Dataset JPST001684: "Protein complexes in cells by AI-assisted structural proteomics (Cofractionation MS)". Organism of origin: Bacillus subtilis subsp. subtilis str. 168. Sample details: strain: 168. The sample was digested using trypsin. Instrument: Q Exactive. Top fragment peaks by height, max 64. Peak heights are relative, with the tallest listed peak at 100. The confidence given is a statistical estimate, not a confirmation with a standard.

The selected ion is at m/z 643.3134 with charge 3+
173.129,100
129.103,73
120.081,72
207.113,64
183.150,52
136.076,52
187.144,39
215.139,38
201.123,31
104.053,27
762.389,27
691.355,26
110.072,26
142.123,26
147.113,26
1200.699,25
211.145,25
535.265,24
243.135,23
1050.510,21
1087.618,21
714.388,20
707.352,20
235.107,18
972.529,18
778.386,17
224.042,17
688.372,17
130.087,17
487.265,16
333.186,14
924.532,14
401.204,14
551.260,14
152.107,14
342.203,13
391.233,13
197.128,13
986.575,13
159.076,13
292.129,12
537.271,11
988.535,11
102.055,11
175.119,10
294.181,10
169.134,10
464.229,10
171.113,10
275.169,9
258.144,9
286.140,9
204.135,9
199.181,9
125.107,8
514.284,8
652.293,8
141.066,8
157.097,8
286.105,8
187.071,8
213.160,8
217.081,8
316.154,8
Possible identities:
#1 SIDTSM[+15.9949]GFTPLAGVAMGTR (confidence 0.98)
Modified residues: oxidation on M6; Formula: C81H134N22O28S2; Calculated monoisotopic mass: 1926.9179 Da; Precursor error: +0.2 ppm; Cleavages seen: 8 of 18; From protein: Acetate kinase (ackA, P37877); Stretches of unproven order: S1-I2, D3-T9, P10-L11, G13-V14, G17-T18
Annotation:
  175.119 y1
  333.186 y3
  464.229 y4
  535.265 y5
  691.355 y7
  762.389 y8
  972.529 y10
  201.123 b2
  173.129 a2
  104.053 immonium M
  120.081 immonium F